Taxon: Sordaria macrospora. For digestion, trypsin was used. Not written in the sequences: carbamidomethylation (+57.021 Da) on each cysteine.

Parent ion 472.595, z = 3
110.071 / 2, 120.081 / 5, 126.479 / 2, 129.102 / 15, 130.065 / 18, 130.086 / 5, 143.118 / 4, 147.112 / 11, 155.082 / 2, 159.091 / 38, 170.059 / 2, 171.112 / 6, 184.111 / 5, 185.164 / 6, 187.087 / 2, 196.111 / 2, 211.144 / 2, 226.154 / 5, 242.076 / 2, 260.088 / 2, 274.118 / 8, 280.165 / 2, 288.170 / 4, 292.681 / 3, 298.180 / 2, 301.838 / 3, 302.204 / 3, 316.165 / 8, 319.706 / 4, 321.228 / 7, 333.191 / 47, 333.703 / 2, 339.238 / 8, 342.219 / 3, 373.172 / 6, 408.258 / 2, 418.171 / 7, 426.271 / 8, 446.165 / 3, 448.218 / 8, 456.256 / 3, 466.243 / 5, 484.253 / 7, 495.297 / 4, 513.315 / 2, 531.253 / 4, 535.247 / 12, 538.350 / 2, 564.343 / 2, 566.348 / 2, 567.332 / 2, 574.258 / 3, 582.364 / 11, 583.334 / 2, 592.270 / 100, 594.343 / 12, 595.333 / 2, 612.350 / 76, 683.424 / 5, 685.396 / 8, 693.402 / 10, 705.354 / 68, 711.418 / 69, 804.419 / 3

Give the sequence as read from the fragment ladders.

A neutral mass of 1414.763 Da follows from the precursor at m/z 472.595 with charge 3+.

y-ion series, C-terminus onward, starting at 19.018 (water plus a proton):
y1 147.112: +128.094 = K
y2 333.191: +186.079 = W
y3 448.218: +115.027 = D
y4 535.247: +87.029 = S
y5 592.270: +57.023 = G
y6 705.354: +113.084 = L/I
y7 804.419: +99.065 = V
What remains between the final y ion and the whole peptide (MH+)? 611.35 = a gap of unknown composition

Beginning at a proton (1.007), read the b ions from the N-terminus:
b2 226.154: +225.147 = perhaps K + P (order unknown)
b3 339.238: +113.084 = L/I
b4 426.271: +87.033 = S
b5 612.350: +186.079 = W
b6 711.418: +99.068 = V

That gives (225.147 Da)LSWVLGSDWK; these steps do not settle the rest. Leu and Ile weigh the same, so both are written L.

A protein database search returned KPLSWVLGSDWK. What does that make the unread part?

225.147: KP, 225.148 by calculation
Peptide mass: 1414.761 Da (calculated).

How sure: secure
Matched peaks: {"y1": 147.112, "y2": 333.191, "y3": 448.218, "y4": 535.247, "y5": 592.270, "y6": 705.354, "y7": 804.419, "b2": 226.154, "b3": 339.238, "b4": 426.271, "b5": 612.350, "b6": 711.418, "y1-H2O": 129.102, "y1-NH3": 130.086, "y2-NH3": 316.165, "y5-H2O": 574.258, "b3-H2O": 321.228, "b4-H2O": 408.258, "b5-H2O": 594.343, "b6-H2O": 693.402, "a6": 683.424, "internal LG-CO": 143.118, "internal LG": 171.112, "internal PL": 211.144, "internal GSD-H2O": 242.076, "internal GSD": 260.088, "internal SW": 274.118, "internal LGSD": 373.172, "internal GSDW": 446.165, "internal WVLG": 456.256, "internal PLSW": 484.253, "immonium W": 159.091}